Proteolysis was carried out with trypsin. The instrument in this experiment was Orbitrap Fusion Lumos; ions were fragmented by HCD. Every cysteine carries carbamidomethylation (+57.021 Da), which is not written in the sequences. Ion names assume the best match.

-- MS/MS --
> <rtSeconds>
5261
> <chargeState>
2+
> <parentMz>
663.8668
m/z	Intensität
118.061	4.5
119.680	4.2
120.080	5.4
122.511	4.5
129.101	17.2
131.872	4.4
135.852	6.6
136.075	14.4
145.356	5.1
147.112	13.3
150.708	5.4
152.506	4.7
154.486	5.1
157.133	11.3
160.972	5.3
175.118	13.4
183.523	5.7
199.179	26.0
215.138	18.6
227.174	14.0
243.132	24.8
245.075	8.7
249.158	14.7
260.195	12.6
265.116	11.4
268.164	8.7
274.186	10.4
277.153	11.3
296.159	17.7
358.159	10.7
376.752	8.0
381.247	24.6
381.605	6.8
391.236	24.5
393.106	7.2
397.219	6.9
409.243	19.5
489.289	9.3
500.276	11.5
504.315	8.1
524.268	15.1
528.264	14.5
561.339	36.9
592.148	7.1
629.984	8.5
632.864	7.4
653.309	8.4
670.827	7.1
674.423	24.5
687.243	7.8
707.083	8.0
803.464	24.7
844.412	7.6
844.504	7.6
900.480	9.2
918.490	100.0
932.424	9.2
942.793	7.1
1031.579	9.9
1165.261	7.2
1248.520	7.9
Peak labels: 129.101 -> y1-H2O, 147.112 -> y1, 215.138 -> int EI-CO, 243.132 -> int EI, 245.075 -> int DE, 260.195 -> y2, 268.164 -> a3, 296.159 -> b3, 358.159 -> int IDE, 381.247 -> a4, 391.236 -> y3, 409.243 -> b4, 504.315 -> y4, 524.268 -> b5, 561.339 -> y5, 653.309 -> b6, 674.423 -> y6, 803.464 -> y7, 900.480 -> y8-H2O, 918.490 -> y8, 1031.579 -> y9
Candidate: [-17.0265]-QLAIDEIGLMLK 99%
PTMs: cyclisation to pyroglutamate on the N-terminus | Elemental formula: C60H103N13O18S | Precursor error: -5.6 ppm | Intensity explained: 56% | Backbone bonds with an ion: 9 of 11 | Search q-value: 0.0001 | Neutral mass: 1325.719 Da | Residues whose order the peaks leave open: Q1-A3